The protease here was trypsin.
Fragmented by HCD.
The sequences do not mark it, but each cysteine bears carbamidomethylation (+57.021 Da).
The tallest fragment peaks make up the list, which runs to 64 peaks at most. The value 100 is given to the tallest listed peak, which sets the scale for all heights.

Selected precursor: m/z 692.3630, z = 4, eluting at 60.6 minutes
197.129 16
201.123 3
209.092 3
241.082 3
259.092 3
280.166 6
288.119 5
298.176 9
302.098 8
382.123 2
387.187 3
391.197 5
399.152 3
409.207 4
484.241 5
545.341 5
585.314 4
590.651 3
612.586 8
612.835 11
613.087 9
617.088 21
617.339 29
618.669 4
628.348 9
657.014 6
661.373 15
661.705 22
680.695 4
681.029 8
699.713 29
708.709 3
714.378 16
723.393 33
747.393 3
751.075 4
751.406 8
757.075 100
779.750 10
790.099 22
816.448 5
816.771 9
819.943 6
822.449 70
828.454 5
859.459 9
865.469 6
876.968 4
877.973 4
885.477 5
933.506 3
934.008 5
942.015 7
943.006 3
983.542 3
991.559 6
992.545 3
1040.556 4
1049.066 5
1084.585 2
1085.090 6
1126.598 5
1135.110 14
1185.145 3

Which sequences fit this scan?
(carb)-EEPVTADVINPMALRQREELREK, probability 0.99

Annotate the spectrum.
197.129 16 internal-PV
201.123 3 internal-VT
209.092 3 unassigned
241.082 3 internal-EE-18
259.092 3 internal-EE
280.166 6 internal-PVT-18
288.119 5 internal-TAD
298.176 9 internal-PVT
302.098 8 b2
382.123 2 unassigned
387.187 3 internal-VTAD
391.197 5 unassigned
399.152 3 b3
409.207 4 unassigned
484.241 5 internal-PVTAD
545.341 5 y4
585.314 4 unassigned
590.651 3 y14(3+)
612.586 8 unassigned
612.835 11 unassigned
613.087 9 unassigned
617.088 21 y21(4+)
617.339 29 y21(4+) M+1
618.669 4 unassigned
628.348 9 y15(3+)
657.014 6 unassigned
661.373 15 y16(3+)
661.705 22 y16(3+) M+1
680.695 4 unassigned
681.029 8 unassigned
699.713 29 y17(3+)
708.709 3 unassigned
714.378 16 unassigned
723.393 33 y18(3+)
747.393 3 unassigned
751.075 4 unassigned
751.406 8 unassigned
757.075 100 y19(3+)
779.750 10 unassigned
790.099 22 y20(3+)
816.448 5 unassigned
816.771 9 unassigned
819.943 6 y13-17(2+)
822.449 70 y21(3+)
828.454 5 y13(2+)
859.459 9 unassigned
865.469 6 y22(3+)
876.968 4 y14-17(2+)
877.973 4 unassigned
885.477 5 y14(2+)
933.506 3 y15-17(2+)
934.008 5 y15-17(2+) M+1
942.015 7 y15(2+)
943.006 3 unassigned
983.542 3 unassigned
991.559 6 y16(2+)
992.545 3 unassigned
1040.556 4 y17-17(2+)
1049.066 5 y17(2+)
1084.585 2 y18(2+)
1085.090 6 y18(2+) M+1
1126.598 5 y19-17(2+)
1135.110 14 y19(2+)
1185.145 3 unassigned